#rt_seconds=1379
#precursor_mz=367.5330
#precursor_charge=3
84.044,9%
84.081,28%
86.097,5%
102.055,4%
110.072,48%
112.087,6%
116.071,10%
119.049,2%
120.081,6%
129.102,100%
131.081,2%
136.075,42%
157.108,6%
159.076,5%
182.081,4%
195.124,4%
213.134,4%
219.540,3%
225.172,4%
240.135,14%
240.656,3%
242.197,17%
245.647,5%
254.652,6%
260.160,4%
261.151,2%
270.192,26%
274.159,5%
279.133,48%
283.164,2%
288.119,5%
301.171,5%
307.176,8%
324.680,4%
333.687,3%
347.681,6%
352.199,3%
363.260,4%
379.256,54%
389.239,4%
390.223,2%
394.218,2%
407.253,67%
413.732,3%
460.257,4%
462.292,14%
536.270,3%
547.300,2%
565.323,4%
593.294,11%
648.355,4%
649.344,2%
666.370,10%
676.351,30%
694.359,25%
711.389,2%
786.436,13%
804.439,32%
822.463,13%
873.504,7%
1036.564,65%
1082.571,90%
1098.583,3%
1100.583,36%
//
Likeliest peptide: RIHTGEKPY
Assignment confidence: possible
Close rivals: RLHTGEKPY, possible
Mass alone cannot separate the I and L versions.
Observed mass: 1099.577 Da
Assigned peaks under the best match:
ion	m/z
b3	407.253
a3	379.256
y2	279.133
imm H	110.072
imm Y	136.075
precursor	1100.583
b7-H2O	804.439
b6-H2O	676.351
imm K-NH3	84.081
b2	270.192
b6	694.359
a2	242.197
b7	822.463
y5	593.294
a6	666.370
imm E-H2O	84.044
imm R-NH3	112.087
b6++	347.681
b4++	254.652
b5-H2O++	274.159
int(TG)	159.076
b4-H2O++	245.647
imm L/I	86.097
int(TGE)	288.119
b3-H2O	389.239
b8++	460.257
imm E	102.055
b3-H2O++	195.124
b5	565.323
y1	182.081
int(IHT)	352.199
y4	536.270
b5-H2O	547.300
int(TG-CO)	131.081
b3-NH3	390.223
b5++	283.164

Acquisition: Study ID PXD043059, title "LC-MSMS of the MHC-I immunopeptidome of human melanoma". Sample source (organism): Homo sapiens. The sample: extract: MHC class I immunoprecipitated peptides. The samples were not digested with a protease. Instrument used: orbitrap.